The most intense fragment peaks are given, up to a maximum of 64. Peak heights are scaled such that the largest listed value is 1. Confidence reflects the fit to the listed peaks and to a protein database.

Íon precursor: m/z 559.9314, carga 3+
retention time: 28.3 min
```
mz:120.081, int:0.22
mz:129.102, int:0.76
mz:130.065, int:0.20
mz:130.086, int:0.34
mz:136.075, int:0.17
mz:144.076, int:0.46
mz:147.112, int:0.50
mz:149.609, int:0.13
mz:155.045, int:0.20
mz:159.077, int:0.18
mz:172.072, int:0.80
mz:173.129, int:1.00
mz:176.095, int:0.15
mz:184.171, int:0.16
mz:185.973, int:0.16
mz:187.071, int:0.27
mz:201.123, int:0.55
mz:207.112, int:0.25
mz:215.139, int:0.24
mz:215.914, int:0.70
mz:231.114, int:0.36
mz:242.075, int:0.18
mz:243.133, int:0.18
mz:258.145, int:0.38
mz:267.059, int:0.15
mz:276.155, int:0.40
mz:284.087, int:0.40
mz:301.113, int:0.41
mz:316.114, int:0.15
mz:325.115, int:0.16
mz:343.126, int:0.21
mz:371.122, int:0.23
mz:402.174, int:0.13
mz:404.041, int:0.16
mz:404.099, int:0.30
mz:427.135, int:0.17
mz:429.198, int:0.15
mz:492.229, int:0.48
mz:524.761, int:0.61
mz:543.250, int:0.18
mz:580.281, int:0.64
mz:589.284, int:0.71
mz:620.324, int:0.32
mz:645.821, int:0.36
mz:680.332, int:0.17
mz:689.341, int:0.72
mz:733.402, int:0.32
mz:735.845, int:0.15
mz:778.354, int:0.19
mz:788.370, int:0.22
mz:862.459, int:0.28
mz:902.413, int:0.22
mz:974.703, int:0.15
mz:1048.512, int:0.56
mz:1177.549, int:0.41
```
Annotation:
- 147.112: y1
- 276.155: y2
- 492.229: y4
- 620.324: y5
- 733.402: y6
- 862.459: y7
- 1048.512: y9
- 524.761: y9²⁺
- 1177.549: y10
- 589.284: y10²⁺
- 645.821: y11²⁺
- 689.341: y12²⁺
- 172.072: b2
- 301.113: b3
- 129.102: y1-H2O
- 130.086: y1-NH3
- 258.145: y2-H2O
- 580.281: y10-H2O²⁺
- 680.332: y12-H2O²⁺
- 155.045: b2-NH3
- 284.087: b3-NH3
- 371.122: b4-NH3
- 144.076: a2
- 159.077: internal GE-CO
- 173.129: internal SL-CO
- 187.071: internal GE
- 201.123: internal SL
- 215.139: internal LE-CO
- 243.133: internal LE
- 316.114: internal EGE
- 429.198: internal LEGE
Candidate sequences:
1) NGESLEGEEIKSEEK (prob. 99%)
Molecular formula: C68H112N18O31
Bonds covered: 11 of 14
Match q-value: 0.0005
Source protein: 26S proteasome regulatory subunit RPN1 (RPN1, P38764)
Residues: 692-706
Organism: Saccharomyces cerevisiae
Neutral mass: 1676.772 Da
Residues whose order the peaks leave open: N1-G2, G7-E8, S12-E13

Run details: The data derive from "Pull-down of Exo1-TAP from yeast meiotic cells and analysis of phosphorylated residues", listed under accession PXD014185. Material from Saccharomyces cerevisiae was analysed. Recorded for this sample: strain: VBD2070; material: meiotic cells; genotype: ndt80 deletion, Exo1-TAP, inducible CDC5; treatment: CDC5 induction; time: 8 h 15 min in meiosis (1 h 15 min after CDC5 induction); medium: sporulation medium; extract: Exo1-TAP pull-down, excised gel band. Digest: trypsin. Note that the data were acquired on Q Exactive HF-X with HCD fragmentation.